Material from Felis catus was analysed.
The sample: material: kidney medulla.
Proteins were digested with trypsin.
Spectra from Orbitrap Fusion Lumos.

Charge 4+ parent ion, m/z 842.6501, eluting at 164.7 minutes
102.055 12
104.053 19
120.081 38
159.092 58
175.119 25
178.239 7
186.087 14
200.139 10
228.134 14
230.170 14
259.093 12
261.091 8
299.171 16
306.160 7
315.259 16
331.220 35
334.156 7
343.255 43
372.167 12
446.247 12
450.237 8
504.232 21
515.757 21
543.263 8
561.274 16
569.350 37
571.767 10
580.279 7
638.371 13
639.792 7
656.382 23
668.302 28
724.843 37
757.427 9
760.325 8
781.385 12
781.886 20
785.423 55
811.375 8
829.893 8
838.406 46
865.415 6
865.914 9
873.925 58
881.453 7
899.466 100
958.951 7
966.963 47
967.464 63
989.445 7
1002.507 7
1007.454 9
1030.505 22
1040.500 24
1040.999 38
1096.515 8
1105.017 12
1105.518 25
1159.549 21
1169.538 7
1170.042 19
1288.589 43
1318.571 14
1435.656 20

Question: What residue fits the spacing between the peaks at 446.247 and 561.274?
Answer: The two peaks differ by 115.027; this matches aspartate (D), residue mass 115.027.

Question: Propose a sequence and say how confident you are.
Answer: [+229.1629]-LPESENMEEFWANLIGGVDMVTDDDRR
Match confidence: near certain, 99%
Not ruled out: none

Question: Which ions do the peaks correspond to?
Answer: 102.055 E immonium, 104.053 M immonium, 120.081 F immonium, 159.092 W immonium, 175.119 y1, 186.087 int(AN), 200.139 int(NL-CO), 228.134 int(NL), 230.170 cleaved tag, 259.093 int(EE), 261.091 int(ME), 299.171 int(ANL), 306.160 int(FW-CO), 315.259 a1, 331.220 y2, 334.156 int(FW), 343.255 b1, 372.167 int(WAN), 446.247 y3, 504.232 y8²⁺, 543.263 y4-H2O, 561.274 y4, 569.350 b3, 638.371 b4-H2O, 639.792 y11²⁺, 656.382 b4, 668.302 y12²⁺, 724.843 y13²⁺, 757.427 a5, 760.325 y6-NH3, 781.385 y14²⁺, 781.886 y14²⁺ 13C, 785.423 b5, 829.893 y15-NH3²⁺, 838.406 y15²⁺, 865.415 y16-NH3²⁺, 865.914 y16-NH3²⁺ 13C, 873.925 y16²⁺, 881.453 b6-H2O, 899.466 b6, 966.963 y17²⁺, 967.464 y17²⁺ 13C, 989.445 y8-H2O, 1002.507 a7, 1007.454 y8, 1030.505 b7, 1040.500 y18²⁺, 1040.999 y18²⁺ 13C, 1096.515 y19-NH3²⁺, 1105.017 y19²⁺, 1105.518 y19²⁺ 13C, 1159.549 b8, 1169.538 y20²⁺, 1170.042 y20²⁺ 13C, 1288.589 b9, 1318.571 y12-NH3, 1435.656 b10

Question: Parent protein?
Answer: Fatty acid synthase (FASN, A0ABI7YDG3), residues 166 to 192.

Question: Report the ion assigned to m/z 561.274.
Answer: The peak at m/z 561.274 is the ion y4, which here means the last 4 residues (DDRR), charge 1+.

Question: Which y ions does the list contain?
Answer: y1, y2, y3, y4, y8, y11, y12, y13, y14, y15, y16, y17, y18, y19 and y20.